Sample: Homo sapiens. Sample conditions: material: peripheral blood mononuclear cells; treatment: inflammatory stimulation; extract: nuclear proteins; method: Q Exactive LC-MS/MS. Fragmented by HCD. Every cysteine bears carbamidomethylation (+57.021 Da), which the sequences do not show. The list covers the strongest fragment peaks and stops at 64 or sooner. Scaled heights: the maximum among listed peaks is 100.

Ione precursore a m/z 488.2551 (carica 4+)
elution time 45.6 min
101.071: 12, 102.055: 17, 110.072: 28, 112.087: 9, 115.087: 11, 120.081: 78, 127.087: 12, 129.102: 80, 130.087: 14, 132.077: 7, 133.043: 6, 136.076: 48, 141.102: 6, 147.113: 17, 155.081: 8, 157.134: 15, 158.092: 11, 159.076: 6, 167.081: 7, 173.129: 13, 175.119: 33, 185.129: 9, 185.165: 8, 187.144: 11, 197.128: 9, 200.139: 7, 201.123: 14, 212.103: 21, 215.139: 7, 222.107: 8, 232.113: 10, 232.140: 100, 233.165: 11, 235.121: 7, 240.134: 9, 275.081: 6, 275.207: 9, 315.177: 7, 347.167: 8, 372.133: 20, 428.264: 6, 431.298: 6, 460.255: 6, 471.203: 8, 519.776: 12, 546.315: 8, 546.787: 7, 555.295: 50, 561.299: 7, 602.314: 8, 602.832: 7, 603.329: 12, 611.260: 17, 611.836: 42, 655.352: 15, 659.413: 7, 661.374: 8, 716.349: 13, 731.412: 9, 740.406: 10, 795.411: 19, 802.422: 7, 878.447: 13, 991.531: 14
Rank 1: PNCVGTVLASRPHTLDGR (very high)
Mods: only the fixed ones | Precursor mass error: +0.6 ppm | Intensity explained: 53% | Protein match: DAZ-associated protein 1 (DAZAP1, Q96EP5) | Location: 61-78 | Species: Homo sapiens | Neutral mass: 1948.991 Da
Peak identities:
m/z 110.072: H immonium
m/z 112.087: R-17 immonium
m/z 133.043: C(cam) immonium
m/z 157.134: LA-28 internal
m/z 158.092: y1-17
m/z 159.076: GT internal
m/z 173.129: TV-28 internal
m/z 175.119: y1
m/z 185.129: LA internal
m/z 187.144: TL-28 internal
m/z 197.128: TL-18 internal
m/z 201.123: TV internal
m/z 212.103: b2
m/z 215.139: TL internal
m/z 232.140: y2
m/z 235.121: PH internal
m/z 275.081: NC internal
m/z 315.177: ASR internal
m/z 347.167: y3
m/z 372.133: b3
m/z 428.264: LASR internal
m/z 460.255: y4
m/z 471.203: b4
m/z 519.776: y9(2+)
m/z 555.295: y10(2+)
m/z 561.299: y5
m/z 602.832: y11-18(2+)
m/z 603.329: y11-17(2+)
m/z 611.260: b6-18
m/z 611.836: y11(2+)
m/z 661.374: y12(2+)
m/z 740.406: y14(2+)
m/z 795.411: y7
m/z 802.422: b15(2+)